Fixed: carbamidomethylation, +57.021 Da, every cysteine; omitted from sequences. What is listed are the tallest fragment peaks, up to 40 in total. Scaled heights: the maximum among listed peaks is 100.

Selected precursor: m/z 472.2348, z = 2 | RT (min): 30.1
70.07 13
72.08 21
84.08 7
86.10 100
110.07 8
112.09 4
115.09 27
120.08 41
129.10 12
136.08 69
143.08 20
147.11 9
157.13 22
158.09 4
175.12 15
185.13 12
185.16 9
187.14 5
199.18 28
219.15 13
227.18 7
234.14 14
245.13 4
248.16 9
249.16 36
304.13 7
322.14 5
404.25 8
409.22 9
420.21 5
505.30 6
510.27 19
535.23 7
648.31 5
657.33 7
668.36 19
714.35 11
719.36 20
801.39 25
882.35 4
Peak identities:
y1	175.12
y3	409.22
y4	510.27
y5	657.33
y6	714.35
y7	801.39
b2	143.08
y1-NH3	158.09
y2-NH3	245.13
a2	115.09
imm. R-NH3	112.09
imm. F	120.08
Leading candidate: AASGFTFSR (prob. 0.99)
Modifications: none; Elemental formula: C42H62N12O13; Calculated mass: 942.4559 Da; Error: -0.9 ppm; Share of listed intensity explained: 28%; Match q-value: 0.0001; Taxon: Homo sapiens; Observed mass: 942.455 Da; Order taken from the database: F7-S8

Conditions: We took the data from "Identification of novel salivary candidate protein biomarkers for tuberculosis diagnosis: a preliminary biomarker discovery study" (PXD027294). Sample species: Homo sapiens. Experimental condition: material: saliva. The protease used was trypsin. Instrument = Q Exactive; fragmentation = HCD.